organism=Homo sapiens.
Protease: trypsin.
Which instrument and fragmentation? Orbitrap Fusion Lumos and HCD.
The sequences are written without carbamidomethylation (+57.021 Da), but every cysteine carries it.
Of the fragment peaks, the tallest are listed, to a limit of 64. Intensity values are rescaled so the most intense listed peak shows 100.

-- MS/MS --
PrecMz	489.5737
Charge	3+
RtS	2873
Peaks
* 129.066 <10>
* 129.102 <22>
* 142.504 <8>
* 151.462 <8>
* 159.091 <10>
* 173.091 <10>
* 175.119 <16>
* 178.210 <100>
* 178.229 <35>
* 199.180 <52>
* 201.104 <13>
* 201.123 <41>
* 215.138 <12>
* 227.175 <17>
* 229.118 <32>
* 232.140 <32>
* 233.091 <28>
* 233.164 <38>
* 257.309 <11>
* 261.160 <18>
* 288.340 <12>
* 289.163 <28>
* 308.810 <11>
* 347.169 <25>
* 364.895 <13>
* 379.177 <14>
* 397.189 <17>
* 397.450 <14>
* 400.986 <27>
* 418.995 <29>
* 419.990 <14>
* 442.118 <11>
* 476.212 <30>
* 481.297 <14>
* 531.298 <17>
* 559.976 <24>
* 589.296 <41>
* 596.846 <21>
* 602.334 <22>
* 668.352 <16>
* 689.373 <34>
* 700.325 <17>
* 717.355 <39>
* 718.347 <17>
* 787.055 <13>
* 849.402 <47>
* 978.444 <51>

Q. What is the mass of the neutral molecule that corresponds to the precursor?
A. 1465.699 Da, obtained as 3 × (m/z − 1.00728).

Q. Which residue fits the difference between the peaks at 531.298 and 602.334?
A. Spacing 71.036 -> alanine (A), residue mass 71.037.

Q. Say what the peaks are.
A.
y1 175.119
y2 232.140
y3 289.163
y4 531.298
y5 602.334
y6 689.373
y7 849.402
y8 978.444
b2 229.118
a2 201.123

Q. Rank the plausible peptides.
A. VEFLECSAK[GG]GGR
Chance of being right: 0.99

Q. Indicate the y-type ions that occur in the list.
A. y1, y2, y3, y4, y5, y6, y7 and y8.